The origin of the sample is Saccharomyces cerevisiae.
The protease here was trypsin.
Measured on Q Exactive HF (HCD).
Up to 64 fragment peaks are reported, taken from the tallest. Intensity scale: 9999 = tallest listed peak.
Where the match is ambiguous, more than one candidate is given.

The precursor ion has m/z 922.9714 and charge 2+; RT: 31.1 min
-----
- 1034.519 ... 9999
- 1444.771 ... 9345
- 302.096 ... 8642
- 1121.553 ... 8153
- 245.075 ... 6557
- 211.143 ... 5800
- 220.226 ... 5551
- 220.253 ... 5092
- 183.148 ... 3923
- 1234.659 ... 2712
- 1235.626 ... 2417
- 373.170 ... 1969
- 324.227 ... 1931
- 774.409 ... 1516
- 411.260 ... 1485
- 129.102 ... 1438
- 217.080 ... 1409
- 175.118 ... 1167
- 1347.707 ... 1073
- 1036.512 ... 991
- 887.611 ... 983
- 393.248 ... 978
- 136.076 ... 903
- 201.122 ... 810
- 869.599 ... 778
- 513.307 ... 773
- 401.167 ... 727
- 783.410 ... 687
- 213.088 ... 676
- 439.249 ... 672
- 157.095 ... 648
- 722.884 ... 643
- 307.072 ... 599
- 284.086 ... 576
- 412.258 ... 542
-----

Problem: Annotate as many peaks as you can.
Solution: 175.118 y1 +R; 513.307 y4 +PQL; 774.409 y7 +SSS; 1034.519 y9 +PY; 1121.553 y10 +S; 1347.707 y12 +LL; 1444.771 y13 +P; 722.884 y13++; 245.075 b2 +DE; 302.096 b3 +G; 401.167 b4 +V; 284.086 b3-H2O; 217.080 a2; 373.170 a4; 129.102 internal GV-CO; 157.095 internal GV; 183.148 internal PL-CO; 201.122 internal LS; 211.143 internal PL; 324.227 internal PLL; 411.260 internal PLLS; 136.076 immonium Y

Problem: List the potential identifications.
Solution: DEGVPLLSPYSSSPQLR
Estimated confidence: 99%

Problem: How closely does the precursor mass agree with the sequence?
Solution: Theoretical m/z = 922.9731, thus error = -1.8 ppm.

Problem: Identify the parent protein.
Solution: Manganese resistance protein MNR2 (MNR2, P35724), residues 9 to 25.

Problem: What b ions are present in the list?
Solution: b2, b3 and b4.